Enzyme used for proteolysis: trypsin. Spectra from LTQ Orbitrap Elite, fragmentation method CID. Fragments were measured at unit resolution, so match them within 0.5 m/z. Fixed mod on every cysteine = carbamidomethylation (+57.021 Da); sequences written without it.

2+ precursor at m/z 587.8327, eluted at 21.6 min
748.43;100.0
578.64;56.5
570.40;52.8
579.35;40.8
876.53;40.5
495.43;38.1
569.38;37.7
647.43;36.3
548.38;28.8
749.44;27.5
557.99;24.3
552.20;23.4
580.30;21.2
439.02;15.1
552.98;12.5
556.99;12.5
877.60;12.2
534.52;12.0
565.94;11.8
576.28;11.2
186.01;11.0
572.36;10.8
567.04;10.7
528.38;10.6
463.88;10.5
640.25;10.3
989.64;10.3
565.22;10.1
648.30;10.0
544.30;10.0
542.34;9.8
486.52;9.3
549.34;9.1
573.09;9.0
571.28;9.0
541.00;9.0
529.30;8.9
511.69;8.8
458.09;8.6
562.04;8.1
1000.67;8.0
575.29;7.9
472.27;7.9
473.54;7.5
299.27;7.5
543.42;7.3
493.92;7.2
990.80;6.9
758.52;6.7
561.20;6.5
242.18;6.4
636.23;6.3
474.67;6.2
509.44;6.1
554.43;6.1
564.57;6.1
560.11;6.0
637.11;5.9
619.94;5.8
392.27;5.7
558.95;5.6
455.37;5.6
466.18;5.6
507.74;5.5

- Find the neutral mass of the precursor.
  M = (m/z − 1.00728) × 2 = 1173.651 Da.

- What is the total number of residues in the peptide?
  10 residues.

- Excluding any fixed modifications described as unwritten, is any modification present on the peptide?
  No, nothing to report.

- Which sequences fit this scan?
  1. ANLKTVMIER [99%]

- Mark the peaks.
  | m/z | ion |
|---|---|
| 186.01 | b2 |
| 299.27 | b3 |
| 439.02 | y7^2 |
| 495.43 | y8^2 |
| 528.38 | b5 |
| 548.38 | y4 |
| 549.34 | y4 iso1 |
| 578.64 | p-H2O^2 |
| 647.43 | y5 |
| 648.30 | y5 iso1 |
| 748.43 | y6 |
| 749.44 | y6 iso1 |
| 758.52 | b7 |
| 876.53 | y7 |
| 877.60 | y7 iso1 |
| 989.64 | y8 |
| 990.80 | y8 iso1 |
| 1000.67 | b9 |

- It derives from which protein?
  Thioredoxin reductase (trxB, P66010), residues 27 to 36.

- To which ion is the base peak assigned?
  The ion y6 gives the peak at m/z 748.43; it corresponds to the last 6 residues (TVMIER), charge 1+.

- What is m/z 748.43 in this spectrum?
  m/z: 748.43 | Ion: y6 | Description: the last 6 residues (TVMIER), charge 1+

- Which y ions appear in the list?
  y4, y5, y6, y7 and y8.